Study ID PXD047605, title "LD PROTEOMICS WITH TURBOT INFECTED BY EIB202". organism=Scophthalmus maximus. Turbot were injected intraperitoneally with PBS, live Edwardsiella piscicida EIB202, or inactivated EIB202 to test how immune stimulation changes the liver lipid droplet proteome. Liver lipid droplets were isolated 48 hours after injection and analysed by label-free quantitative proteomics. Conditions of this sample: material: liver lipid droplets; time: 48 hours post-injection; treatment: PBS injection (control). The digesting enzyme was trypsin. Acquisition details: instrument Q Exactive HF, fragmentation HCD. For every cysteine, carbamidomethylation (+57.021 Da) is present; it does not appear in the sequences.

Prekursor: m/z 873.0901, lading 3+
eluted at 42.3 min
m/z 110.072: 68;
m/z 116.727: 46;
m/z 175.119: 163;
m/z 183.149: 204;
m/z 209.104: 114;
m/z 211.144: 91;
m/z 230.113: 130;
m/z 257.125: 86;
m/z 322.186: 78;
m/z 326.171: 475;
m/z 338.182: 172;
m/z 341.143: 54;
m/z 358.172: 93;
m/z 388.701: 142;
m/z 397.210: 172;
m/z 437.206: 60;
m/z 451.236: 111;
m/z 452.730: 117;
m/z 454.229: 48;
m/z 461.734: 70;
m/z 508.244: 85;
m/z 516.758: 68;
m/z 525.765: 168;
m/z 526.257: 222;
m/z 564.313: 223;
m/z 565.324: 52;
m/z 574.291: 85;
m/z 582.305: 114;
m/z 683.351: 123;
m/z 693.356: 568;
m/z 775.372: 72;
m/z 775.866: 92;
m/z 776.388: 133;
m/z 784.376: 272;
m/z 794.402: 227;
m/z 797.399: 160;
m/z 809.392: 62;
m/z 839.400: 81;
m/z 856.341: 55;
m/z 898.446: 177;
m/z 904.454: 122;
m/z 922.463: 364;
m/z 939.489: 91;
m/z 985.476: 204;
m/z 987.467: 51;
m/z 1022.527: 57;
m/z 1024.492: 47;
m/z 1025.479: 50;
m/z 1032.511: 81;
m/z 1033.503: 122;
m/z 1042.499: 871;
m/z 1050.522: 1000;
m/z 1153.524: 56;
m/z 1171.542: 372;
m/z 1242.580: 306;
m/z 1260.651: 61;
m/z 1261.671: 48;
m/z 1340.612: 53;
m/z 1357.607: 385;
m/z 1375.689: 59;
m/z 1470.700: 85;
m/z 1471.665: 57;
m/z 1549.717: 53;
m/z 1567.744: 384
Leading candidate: HAIELETQQPLDAEGSTNTMLYR
Est. probability: 99%
Elemental formula: C111H177N31O40S; Monoisotopic mass: 2616.2490 Da; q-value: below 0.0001; Neutral mass: 2616.248 Da
Peak identities: 110.07: H immonium; 175.12: y1; 183.15: int PL-CO; 209.10: b2; 211.14: int PL; 230.11: int TQ; 257.13: int QQ; 322.19: b3; 326.17: int PLD; 338.18: y2; 358.17: int TQQ; 388.70: b7-H2O++; 397.21: int PLDA; 452.73: b8-H2O++; 454.23: int QPLD; 461.73: b8++; 516.76: b9-H2O++; 525.77: b9++; 564.31: b5; 574.29: b10++; 582.31: y4; 683.35: y5; 693.36: b6; 775.37: y14-H2O++; 775.87: y14-NH3++; 776.39: b7-H2O; 784.38: y14++; 794.40: b7; 797.40: y6; 839.40: y15-H2O++; 898.45: y7; 904.45: b8-H2O; 922.46: b8; 985.48: y8; 1022.53: a9; 1024.49: y9-H2O; 1025.48: y9-NH3; 1032.51: b9-H2O; 1033.50: b9-NH3; 1042.50: y9; 1050.52: b9; 1153.52: y10-H2O; 1171.54: y10; 1242.58: y11; 1260.65: b11; 1357.61: y12; 1375.69: b12; 1470.70: y13; 1567.74: y14